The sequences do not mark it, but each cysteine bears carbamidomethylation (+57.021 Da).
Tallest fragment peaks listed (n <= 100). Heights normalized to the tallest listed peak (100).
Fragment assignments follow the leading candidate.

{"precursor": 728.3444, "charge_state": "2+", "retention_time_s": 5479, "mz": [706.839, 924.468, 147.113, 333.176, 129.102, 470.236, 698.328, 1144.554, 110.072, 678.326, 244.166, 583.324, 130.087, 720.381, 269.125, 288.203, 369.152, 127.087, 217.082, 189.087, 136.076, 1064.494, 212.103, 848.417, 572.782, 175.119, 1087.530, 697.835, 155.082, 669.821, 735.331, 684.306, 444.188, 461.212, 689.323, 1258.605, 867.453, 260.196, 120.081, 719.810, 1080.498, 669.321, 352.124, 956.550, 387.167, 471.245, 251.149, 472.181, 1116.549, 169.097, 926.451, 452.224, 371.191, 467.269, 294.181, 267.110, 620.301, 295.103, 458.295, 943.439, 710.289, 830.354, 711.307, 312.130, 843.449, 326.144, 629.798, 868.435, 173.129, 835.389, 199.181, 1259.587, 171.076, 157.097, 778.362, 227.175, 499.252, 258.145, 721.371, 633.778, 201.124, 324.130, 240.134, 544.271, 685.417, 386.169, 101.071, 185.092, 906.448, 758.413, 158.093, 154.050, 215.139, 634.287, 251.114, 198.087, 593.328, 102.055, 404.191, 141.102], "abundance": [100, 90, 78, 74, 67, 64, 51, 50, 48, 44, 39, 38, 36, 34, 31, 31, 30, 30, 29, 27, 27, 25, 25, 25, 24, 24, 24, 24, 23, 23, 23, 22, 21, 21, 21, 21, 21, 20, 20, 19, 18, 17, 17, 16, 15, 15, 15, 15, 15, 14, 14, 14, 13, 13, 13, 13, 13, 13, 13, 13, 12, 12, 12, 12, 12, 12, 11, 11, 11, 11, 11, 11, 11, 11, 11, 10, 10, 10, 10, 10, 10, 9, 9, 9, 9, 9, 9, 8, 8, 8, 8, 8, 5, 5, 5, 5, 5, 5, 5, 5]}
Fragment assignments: y(1) +K at 147.113; y(3) +GE at 333.176; y(4) +H at 470.236; y(5) +L at 583.324; y(6) +H at 720.381; y(7) +F at 867.453; y(8) +G at 924.468; y(9) +Y at 1087.530; y(9)^2 at 544.271; y(10) +G at 1144.554; y(10)^2 at 572.782; y(11) +N at 1258.605; y(11)^2 at 629.798; y(12)^2 +P at 678.326; b(2) +(carb)-GP at 198.087; b(3) +N at 312.130; b(4) +G at 369.152; y(1)-18 at 129.102; y(1)-17 at 130.087; y(2)-18 at 258.145; y(4)-18 at 452.224; y(8)-18 at 906.448; y(12)-18^2 at 669.321; y(12)-17^2 at 669.821; b(3)-17 at 295.103; b(4)-17 at 352.124; int(PN) at 212.103; int(HL) at 251.149; int(PNG) at 269.125; int(HGE) at 324.130; imm. E at 102.055; imm. H at 110.072; imm. F at 120.081; imm. Y at 136.076
Call: (carb)-GPNGYGFHLHGEK (99%)
Monoisotopic mass: 1454.6691 Da
Precursor error: +3.5 ppm
Intensity explained: 48%
Backbone bonds with an ion: 11 of 12

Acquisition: Organism of origin: Homo sapiens. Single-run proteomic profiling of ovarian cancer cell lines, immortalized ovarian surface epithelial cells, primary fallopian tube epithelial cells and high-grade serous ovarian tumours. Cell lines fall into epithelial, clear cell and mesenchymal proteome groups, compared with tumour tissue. The sample was digested using trypsin. Ion dissociation was performed by HCD.